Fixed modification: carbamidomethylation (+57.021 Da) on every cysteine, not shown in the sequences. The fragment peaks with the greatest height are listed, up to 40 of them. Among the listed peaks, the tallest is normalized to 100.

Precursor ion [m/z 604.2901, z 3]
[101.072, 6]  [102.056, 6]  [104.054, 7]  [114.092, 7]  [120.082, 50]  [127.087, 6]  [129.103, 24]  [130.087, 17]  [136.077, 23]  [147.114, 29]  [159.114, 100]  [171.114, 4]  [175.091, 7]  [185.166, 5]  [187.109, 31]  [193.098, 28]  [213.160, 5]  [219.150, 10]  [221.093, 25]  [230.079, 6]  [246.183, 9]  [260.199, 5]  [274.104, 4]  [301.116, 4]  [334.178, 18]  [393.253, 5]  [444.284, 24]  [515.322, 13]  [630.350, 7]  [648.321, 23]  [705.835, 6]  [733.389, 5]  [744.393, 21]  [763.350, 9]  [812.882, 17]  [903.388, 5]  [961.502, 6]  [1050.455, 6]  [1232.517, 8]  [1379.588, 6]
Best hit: SVVDDPDRFEEEFVK
ID confidence: confident, 99%
Modifications: none; Elemental formula: C80H119N19O29; Monoisotopic mass: 1809.8421 Da; Mass error: +3.5 ppm; Matched intensity: 54%; Cleavages seen: 7 of 14; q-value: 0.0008; From protein: Alpha-1,4 glucan phosphorylase (GPH1, A0A1D8PQQ3); Species: Candida albicans; Order not fixed by the main ion series: S1-V2, P6-E12
Assigned peaks: 102.06 immonium E, 120.08 immonium F, 129.10 y1-H2O, 130.09 y1-NH3, 147.11 y1, 159.11 a2, 187.11 b2, 246.18 y2, 393.25 y3, 648.32 y10^2+, 705.84 y11^2+, 763.35 y12^2+, 812.88 y13^2+

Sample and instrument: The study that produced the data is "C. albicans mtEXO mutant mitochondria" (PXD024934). Material from Candida albicans was analysed. Experimental condition: material: isolated mitochondria; extract: FASP trypsin digest. Digestion protease: trypsin. The measurements used LTQ Orbitrap Elite as the mass spectrometer and HCD for fragmentation.